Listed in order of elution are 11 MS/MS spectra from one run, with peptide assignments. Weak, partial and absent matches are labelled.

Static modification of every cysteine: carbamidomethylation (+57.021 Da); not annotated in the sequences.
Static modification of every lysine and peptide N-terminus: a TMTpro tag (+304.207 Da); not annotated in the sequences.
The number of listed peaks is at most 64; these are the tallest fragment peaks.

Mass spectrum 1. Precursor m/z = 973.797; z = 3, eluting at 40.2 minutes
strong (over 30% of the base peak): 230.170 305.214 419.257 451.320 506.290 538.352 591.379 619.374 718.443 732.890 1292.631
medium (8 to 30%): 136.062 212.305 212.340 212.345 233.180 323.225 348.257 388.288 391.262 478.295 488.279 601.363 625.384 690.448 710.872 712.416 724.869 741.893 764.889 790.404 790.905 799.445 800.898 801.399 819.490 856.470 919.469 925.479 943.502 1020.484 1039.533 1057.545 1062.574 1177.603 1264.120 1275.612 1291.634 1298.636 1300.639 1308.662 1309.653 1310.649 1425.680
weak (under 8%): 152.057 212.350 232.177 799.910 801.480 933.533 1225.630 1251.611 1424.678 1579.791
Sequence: NSLVTGGEDDRM[Oxidation]S[Phospho]VNSGSSSSK via the M+1 peak
Posterior probability: 0.95
Alternatives: none in contention
PTMs: oxidation on M12 and phosphorylation on S13; Explained intensity: 63%; Order not fixed by the main ion series: M12-V14
Peak assignments:
305.21 → cleaved tag
391.26 → a1
419.26 → b1
451.32 → y1
478.30 → a2
488.28 → b2-18
506.29 → b2
538.35 → y2
591.38 → a3
601.36 → b3-18
619.37 → b3
625.38 → y3
690.45 → a4
712.42 → y4
718.44 → b4
724.87 → b11^2+
764.89 → y12-98^2+
799.45 → y5
801.48 → b5-18
819.49 → b5
856.47 → y6
933.53 → b7
943.50 → y7
1039.53 → y8-18
1057.55 → y8
1062.57 → b8
1177.60 → b9
1225.63 → y10-98
1275.61 → b10-17
1292.63 → b10

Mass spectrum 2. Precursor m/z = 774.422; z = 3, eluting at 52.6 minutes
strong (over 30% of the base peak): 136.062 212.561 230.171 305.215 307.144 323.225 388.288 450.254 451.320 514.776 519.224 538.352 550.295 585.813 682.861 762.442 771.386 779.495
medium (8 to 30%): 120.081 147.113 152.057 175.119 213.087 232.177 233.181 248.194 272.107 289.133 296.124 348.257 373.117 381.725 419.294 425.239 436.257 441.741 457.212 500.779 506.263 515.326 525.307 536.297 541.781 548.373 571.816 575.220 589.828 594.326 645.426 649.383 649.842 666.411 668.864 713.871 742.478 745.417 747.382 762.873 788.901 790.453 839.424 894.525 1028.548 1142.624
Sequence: RTAEHEAAQQDLQSK via the M+1 peak
Posterior probability: 0.99
Alternatives: none in contention
PTMs: only the fixed ones; Explained intensity: 46%; Order not fixed by the main ion series: R1-E4
Peak assignments:
305.22 → cleaved tag
381.73 → b4^2+
441.74 → b5-17^2+
450.25 → b5^2+
451.32 → y1
506.26 → b6-17^2+
514.78 → b6^2+
538.35 → y2
541.78 → b7-17^2+
550.30 → b7^2+
585.81 → b8^2+
649.38 → y3-17
649.84 → b9^2+
666.41 → y3
713.87 → b10^2+
745.42 → b4-17
762.44 → b4
762.87 → b11-17^2+
771.39 → b11^2+
779.50 → y4
894.53 → y5
1028.55 → b6

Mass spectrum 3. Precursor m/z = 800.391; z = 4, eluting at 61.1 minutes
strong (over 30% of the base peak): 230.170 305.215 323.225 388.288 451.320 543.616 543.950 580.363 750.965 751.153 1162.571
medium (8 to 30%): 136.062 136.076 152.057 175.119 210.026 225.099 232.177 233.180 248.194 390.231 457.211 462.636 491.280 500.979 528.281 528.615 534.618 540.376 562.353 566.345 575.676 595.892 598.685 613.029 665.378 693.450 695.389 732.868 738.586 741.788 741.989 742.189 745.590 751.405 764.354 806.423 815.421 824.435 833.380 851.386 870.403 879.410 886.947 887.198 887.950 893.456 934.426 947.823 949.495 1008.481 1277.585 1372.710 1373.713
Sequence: TKKDDSHS[Phospho]AEDS[Phospho]EDEK via the M+1 peak
Posterior probability: 0.75
Alternatives: TKKDDS[Phospho]HSAEDS[Phospho]EDEK via the M+1 peak - 0.25
Localization is not certain.
Peak assignments, taking the likeliest candidate:
305.22 → cleaved tag
451.32 → y1
462.64 → b4^3+
500.98 → b5^3+
562.35 → y2-18
575.68 → b7^3+
580.36 → y2
693.45 → b4^2+
695.39 → y3
750.97 → b5^2+
806.42 → y4-18
824.44 → y4
893.46 → y5-98
1008.48 → y6-98

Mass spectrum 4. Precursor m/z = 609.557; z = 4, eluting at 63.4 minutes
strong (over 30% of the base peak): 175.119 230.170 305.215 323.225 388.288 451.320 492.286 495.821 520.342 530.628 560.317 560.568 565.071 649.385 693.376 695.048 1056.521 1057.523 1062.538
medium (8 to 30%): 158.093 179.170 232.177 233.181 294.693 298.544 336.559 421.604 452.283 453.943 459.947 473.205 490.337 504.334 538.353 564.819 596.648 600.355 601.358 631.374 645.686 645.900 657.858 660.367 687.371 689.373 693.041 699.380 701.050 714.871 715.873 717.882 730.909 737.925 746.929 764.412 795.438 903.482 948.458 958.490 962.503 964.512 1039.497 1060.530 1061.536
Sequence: KRNPWS[Phospho]DDES[Phospho]K via the M+1 peak
Posterior probability: 0.99
Alternatives: none in contention
PTMs: phosphorylation on S6 and phosphorylation on S10; Explained intensity: 26%; Order not fixed by the main ion series: K1-R2, P4-W5, S6-S10
Peak assignments:
298.54 → b2^3+
305.22 → cleaved tag
336.56 → b3^3+
451.32 → y1
495.82 → b3-17^2+
504.33 → b3^2+
520.34 → y2-98
645.90 → b5^2+
649.39 → y3-98
737.93 → b7-98^2+
764.41 → y4-98
795.44 → b8-98^2+

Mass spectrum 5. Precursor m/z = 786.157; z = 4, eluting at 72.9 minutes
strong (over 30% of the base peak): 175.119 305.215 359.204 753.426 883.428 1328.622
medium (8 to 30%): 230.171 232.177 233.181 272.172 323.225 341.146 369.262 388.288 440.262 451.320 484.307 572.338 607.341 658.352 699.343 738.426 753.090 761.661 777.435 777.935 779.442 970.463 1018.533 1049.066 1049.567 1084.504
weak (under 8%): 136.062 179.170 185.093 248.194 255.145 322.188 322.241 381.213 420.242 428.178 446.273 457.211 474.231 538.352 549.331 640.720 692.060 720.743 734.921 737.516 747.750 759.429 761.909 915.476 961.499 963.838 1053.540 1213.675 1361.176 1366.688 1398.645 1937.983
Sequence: KTEMDKS[Phospho]PFNSPSPQDSPR via the M+1 peak
Posterior probability: 0.99
Alternatives: none in contention
PTMs: phosphorylation on S7; Explained intensity: 46%; Order not fixed by the main ion series: T2-E3, M4-D5, P8-F9, P12-S13, P14-Q15
Peak assignments:
175.12 → y1
185.09 → internal SP
255.15 → y2-17
272.17 → y2
305.22 → cleaved tag
341.15 → internal PQD
359.20 → y3
369.26 → b1^2+
428.18 → internal SPQD
474.23 → y4
484.31 → b3^2+
549.33 → b6^3+
607.34 → b5^2+
699.34 → y6
737.52 → b1
883.43 → y8
915.48 → y14-98^2+
970.46 → y9
1084.50 → y10
1213.68 → b5
1328.62 → y12

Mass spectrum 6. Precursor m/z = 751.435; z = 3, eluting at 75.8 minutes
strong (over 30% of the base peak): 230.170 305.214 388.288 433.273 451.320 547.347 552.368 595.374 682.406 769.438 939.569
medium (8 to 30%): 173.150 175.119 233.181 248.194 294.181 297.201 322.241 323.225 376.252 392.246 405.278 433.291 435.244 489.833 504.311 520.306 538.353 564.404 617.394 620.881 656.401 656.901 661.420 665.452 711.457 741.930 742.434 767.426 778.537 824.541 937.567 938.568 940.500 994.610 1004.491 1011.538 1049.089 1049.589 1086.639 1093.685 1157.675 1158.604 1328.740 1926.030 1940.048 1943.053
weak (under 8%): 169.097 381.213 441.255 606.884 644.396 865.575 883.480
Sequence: QKLDFAGNSSGSK via the M+1 peak
Posterior probability: 0.99
Alternatives: none in contention
PTMs: only the fixed ones; Explained intensity: 48%; Order not fixed by the main ion series: none
Peak assignments:
305.21 → cleaved tag
405.28 → a1
433.27 → b1
433.29 → b2^2+
451.32 → y1
489.83 → b3^2+
538.35 → y2
547.35 → b4^2+
595.37 → y3
620.88 → b5^2+
656.40 → b6^2+
656.90 → b6^2+ isotope
661.42 → internal KLD
682.41 → y4
741.93 → b8^2+
742.43 → b8^2+ isotope
769.44 → y5
865.58 → b2
883.48 → y6
940.50 → y7
1011.54 → y8
1093.69 → b4
1158.60 → y9

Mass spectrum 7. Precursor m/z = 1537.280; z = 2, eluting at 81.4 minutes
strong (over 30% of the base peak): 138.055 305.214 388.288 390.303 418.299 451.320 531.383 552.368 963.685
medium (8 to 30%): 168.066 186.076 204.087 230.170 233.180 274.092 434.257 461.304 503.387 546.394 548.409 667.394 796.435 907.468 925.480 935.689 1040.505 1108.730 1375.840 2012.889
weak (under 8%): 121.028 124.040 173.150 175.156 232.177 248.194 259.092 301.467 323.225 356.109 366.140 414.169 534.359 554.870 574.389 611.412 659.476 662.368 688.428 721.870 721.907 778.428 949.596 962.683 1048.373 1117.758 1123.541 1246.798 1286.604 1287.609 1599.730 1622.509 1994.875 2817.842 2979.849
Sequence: LLKPGEEPSEYT[Phospho]DEEDTK via the M+1 peak
Posterior probability: 0.85
Alternatives: LLKPGEEPS[Phospho]EYTDEEDTK via the M+1 peak - 0.10
Localization is not certain.
PTMs: phosphorylation on T12; Explained intensity: 61%; Order not fixed by the main ion series: P4-G5, P8-T12
Peak assignments, taking the likeliest candidate:
259.09 → internal EE
305.21 → cleaved tag
390.30 → a1
418.30 → b1
451.32 → y1
503.39 → a2
531.38 → b2
534.36 → y2-18
546.39 → internal LK
552.37 → y2
667.39 → y3
778.43 → y4-18
796.44 → y4
907.47 → y5-18
925.48 → y5
935.69 → a3
963.69 → b3
1040.51 → y6
1117.76 → b5
1123.54 → y7-98
1246.80 → b6
1286.60 → y8-98
1287.61 → y8-98 isotope
1375.84 → b7
1599.73 → y11-98

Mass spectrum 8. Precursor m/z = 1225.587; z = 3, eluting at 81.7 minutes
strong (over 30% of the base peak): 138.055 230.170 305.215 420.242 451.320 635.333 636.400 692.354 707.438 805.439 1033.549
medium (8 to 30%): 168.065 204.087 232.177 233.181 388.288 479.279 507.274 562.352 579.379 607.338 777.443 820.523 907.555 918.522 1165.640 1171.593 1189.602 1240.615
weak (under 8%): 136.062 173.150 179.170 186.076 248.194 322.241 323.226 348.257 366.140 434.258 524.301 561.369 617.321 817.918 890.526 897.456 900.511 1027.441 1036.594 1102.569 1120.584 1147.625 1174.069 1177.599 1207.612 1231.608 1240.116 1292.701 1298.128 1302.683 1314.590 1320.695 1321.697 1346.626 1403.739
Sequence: DSQGLLDSSLM[Oxidation]ASGTASRS[Phospho]EDEESLAGQK via the M+1 peak
Posterior probability: 0.55
Alternatives: DSQGLLDSSLM[Oxidation]AS[Phospho]GTASRSEDEESLAGQK via the M+1 peak - 0.20; DSQGLLDSSLM[Oxidation]ASGTAS[Phospho]RSEDEESLAGQK via the M+1 peak - 0.15; DSQGLLDSSLM[Oxidation]ASGT[Phospho]ASRSEDEESLAGQK via the M+1 peak - 0.10
Localization is not certain.
Peak assignments, taking the likeliest candidate:
305.22 → cleaved tag
420.24 → b1
451.32 → y1
479.28 → a2
507.27 → b2
561.37 → y2-18
562.35 → y2-17
579.38 → y2
607.34 → a3
617.32 → b3-18
635.33 → b3
636.40 → y3
692.35 → b4
707.44 → y4
777.44 → a5
805.44 → b5
817.92 → y12-98^2+
820.52 → y5
890.53 → y6-17
900.51 → b6-18
907.56 → y6
918.52 → b6
1033.55 → b7
1036.59 → y7
1102.57 → b8-18
1120.58 → b8
1147.63 → y8-18
1165.64 → y8
1189.60 → b9-18
1207.61 → b9
1292.70 → a10
1302.68 → b10-18
1320.70 → b10
1321.70 → b10 isotope
1403.74 → b11-64

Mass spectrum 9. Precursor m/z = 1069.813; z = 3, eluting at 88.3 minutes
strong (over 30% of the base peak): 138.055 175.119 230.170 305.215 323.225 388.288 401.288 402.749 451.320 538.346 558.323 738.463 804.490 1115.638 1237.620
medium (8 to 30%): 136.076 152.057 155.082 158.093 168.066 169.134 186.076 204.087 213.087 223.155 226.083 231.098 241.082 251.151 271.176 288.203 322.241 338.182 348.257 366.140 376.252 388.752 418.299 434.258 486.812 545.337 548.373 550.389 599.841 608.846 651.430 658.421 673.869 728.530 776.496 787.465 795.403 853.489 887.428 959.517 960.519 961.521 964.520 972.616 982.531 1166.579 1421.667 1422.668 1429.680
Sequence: RTLEPVDTEEDS[Phospho]DAS[Phospho]DEDSLHLLR via the M+1 peak
Posterior probability: 0.90
Alternatives: RTLEPVDT[Phospho]EEDSDAS[Phospho]DEDSLHLLR via the M+1 peak - 0.05
Localization is not certain.
PTMs: phosphorylation on S12 and phosphorylation on S15; Explained intensity: 53%; Order not fixed by the main ion series: R1-E4, P5-D7, E9-D11, S12-D16
Peak assignments, taking the likeliest candidate:
158.09 → y1-17
175.12 → y1
213.09 → internal TE-18
223.16 → internal LH-28
231.10 → internal TE
251.15 → internal LH
271.18 → y2-17
288.20 → y2
305.22 → cleaved tag
338.18 → internal SLH
401.29 → y3
402.75 → b4^2+
538.35 → y4
545.34 → b2-17
558.32 → b7^2+
599.84 → b8-18^2+
608.85 → b8^2+
651.43 → y5
658.42 → b3-17
738.46 → y6
776.50 → a4
787.47 → b4-17
795.40 → b11^2+
804.49 → b4
853.49 → y7
887.43 → b13-98^2+
964.52 → y8-18
982.53 → y8
1115.64 → b7
1166.58 → y10-98
1237.62 → y11-98

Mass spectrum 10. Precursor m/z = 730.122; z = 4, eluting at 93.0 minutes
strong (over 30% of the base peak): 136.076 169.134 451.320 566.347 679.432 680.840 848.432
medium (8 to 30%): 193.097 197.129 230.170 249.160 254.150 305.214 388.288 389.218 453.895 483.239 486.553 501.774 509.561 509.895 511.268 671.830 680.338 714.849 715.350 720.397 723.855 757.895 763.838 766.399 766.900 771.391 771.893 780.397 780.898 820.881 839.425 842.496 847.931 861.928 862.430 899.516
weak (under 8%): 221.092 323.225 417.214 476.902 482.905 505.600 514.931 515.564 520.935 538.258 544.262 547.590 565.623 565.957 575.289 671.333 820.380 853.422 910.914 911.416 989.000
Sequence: GRSDRGS[Phospho]GQGDSLYPVGYLDK via the M+2 peak
Posterior probability: 0.95
Alternatives: none in contention
PTMs: phosphorylation on S7; Explained intensity: 65%; Order not fixed by the main ion series: G1-D4, R5-D11, L13-Y14, P15-V16
Peak assignments:
136.08 → immonium Y
169.13 → internal PV-28
193.10 → internal GY-28
197.13 → internal PV
221.09 → internal GY
254.15 → internal PVG
305.21 → cleaved tag
417.21 → internal YPVG
451.32 → y1
486.55 → b11^3+
501.77 → b7-98^2+
515.56 → b12^3+
566.35 → y2
679.43 → y3
680.34 → b11-98^2+
680.84 → b11-98^2+ isotope
720.40 → b4
723.86 → b12-98^2+
763.84 → b12-18^2+
780.40 → b13-98^2+
780.90 → b13-98^2+ isotope
820.38 → b13-18^2+
820.88 → b13-18^2+ isotope
842.50 → y4
861.93 → b14-98^2+
862.43 → b14-98^2+ isotope
899.52 → y5
910.91 → b14^2+
911.42 → b14^2+ isotope

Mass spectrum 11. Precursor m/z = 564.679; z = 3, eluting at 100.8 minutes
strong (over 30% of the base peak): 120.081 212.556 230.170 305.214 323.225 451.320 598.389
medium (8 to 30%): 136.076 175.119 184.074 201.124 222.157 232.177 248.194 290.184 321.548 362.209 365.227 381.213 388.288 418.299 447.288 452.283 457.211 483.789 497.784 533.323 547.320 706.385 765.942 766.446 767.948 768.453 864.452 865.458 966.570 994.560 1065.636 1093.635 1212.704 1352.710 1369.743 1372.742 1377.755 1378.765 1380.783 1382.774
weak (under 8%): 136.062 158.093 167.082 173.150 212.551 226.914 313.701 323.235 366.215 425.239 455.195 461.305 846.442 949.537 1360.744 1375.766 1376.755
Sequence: FRDASLVFK via the M+1 peak
Posterior probability: 0.98
Alternatives: none in contention
PTMs: only the fixed ones; Explained intensity: 34%; Order not fixed by the main ion series: R2-D3, A4-L6
Peak assignments:
120.08 → immonium F
305.21 → cleaved tag
362.21 → b3^2+
451.32 → y1
452.28 → b1
497.78 → b6^2+
547.32 → b7^2+
598.39 → y2
706.39 → b3-17
864.45 → b5-17
865.46 → b5-17 isotope
966.57 → a6
994.56 → b6
1065.64 → a7
1093.64 → b7

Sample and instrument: The origin of the sample is Mus musculus. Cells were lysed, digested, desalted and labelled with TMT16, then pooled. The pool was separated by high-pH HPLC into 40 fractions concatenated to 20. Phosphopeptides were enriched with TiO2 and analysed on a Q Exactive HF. The sample: run type: fraction series; material: leukemia cells from xenograft; health: CRLF2-rearranged Ph-like B-cell acute lymphoblastic leukemia; treatment: ruxolitinib in vivo; extract: TiO2 phosphopeptide enrichment; mixed channels: ruxolitinib 0, 3, 7, 28, 56 days in two xenograft models; fraction: 20. Peptides were generated by digestion with trypsin. Data were collected with HCD fragmentation on Q Exactive HF.